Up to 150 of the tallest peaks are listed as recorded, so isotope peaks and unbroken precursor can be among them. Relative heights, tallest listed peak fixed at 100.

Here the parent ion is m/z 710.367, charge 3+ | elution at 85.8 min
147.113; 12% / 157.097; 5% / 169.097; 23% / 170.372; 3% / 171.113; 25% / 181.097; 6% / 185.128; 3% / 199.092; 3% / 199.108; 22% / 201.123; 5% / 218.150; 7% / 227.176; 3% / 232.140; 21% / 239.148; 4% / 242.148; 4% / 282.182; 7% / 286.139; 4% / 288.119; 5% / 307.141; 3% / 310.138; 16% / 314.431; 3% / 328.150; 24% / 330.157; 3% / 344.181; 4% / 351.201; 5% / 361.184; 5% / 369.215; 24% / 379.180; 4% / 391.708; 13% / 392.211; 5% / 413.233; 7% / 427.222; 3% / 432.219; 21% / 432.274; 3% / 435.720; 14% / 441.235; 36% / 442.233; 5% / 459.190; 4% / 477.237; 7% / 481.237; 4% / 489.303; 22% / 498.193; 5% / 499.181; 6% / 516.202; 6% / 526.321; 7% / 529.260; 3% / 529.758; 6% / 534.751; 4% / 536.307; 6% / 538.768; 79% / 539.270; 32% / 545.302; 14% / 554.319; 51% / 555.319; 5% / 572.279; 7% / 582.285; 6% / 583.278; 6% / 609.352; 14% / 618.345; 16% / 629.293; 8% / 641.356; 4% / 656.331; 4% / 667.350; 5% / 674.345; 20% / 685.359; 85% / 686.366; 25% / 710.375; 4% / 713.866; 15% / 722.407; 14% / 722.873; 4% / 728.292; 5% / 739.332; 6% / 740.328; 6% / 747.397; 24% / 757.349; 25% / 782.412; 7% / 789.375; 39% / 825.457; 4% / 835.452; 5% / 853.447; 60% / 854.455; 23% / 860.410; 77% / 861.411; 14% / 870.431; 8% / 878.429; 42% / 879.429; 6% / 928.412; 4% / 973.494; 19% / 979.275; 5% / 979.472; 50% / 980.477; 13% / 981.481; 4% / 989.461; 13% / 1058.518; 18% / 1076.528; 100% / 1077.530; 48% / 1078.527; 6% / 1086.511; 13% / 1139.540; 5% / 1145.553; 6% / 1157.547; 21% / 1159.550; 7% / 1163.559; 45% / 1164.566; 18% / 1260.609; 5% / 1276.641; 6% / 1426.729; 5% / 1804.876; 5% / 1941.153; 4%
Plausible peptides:
#1 PTEILMPALSPTMEEGTLAK, confident, 99%
Modifications: none | Explained intensity: 72% | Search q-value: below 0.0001 | From protein: Acetyltransferase component of pyruvate dehydrogenase complex (Pden_3890, A1B8W2) | Precursor neutral mass: 2128.079 Da | Order not fixed by the main ion series: P1-T2, M13-E14, G16-L18
Interpreted peaks: 147.113 = y1 +K, 218.150 = y2 +A, 489.303 = y5 +GTL, 618.345 = y6 +E, 878.429 = y8 +ME, 979.472 = y9 +T, 1076.528 = y10 +P, 538.768 = y10 2+, 1163.559 = y11 +S, 582.285 = y11 2+, 1276.641 = y12 +L, 674.345 = y13 2+ +A, 722.873 = y14 2+ +P, 199.108 = b2 +PT, 328.150 = b3 +E, 441.235 = b4 +I, 554.319 = b5 +L, 685.359 = b6 +M, 782.412 = b7 +P, 853.447 = b8 +A, 201.123 = y2-NH3, 860.410 = y8-H2O, 481.237 = y9-H2O 2+, 1058.518 = y10-H2O, 529.758 = y10-H2O 2+, 1145.553 = y11-H2O, 1426.729 = y14-H2O, 713.866 = y14-H2O 2+, 181.097 = b2-H2O, 310.138 = b3-H2O, 536.307 = b5-H2O, 667.350 = b6-H2O, 171.113 = a2, 526.321 = a5, 825.457 = a8, 169.097 = int(PA), 185.128 = int(AL), 227.176 = int(IL), 282.182 = int(PAL), 286.139 = int(SPT), 288.119 = int(EGT), 344.181 = int(TEI), 369.215 = int(PALS), 459.190 = int(PTME), 539.270 = y10 2+ iso1, 555.319 = b5 iso1, 686.366 = b6 iso1, 854.455 = b8 iso1, 861.411 = y8-H2O iso1, 879.429 = y8 iso1, 980.477 = y9 iso1, 981.481 = y9 iso2, 1077.530 = y10 iso1, 1078.527 = y10 iso2, 1164.566 = y11 iso1
Probably mixed in: QGSGGEIQLTDAIADEIAEGR/3 at m/z 710.68, with 232.140 = y2, 361.184 = y3, 432.219 = y4, 516.202 = b6, 545.302 = y5, 629.293 = b7, 757.349 = b8, 789.375 = y7, 870.431 = b9, 973.494 = y9, 1086.511 = b11, 1157.547 = b12, 1260.609 = y12

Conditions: In terms of species, the sample is from Paracoccus denitrificans SD1. Sample conditions: material: cells. enzyme=trypsin. Run on Orbitrap Exploris 480, fragmented with HCD.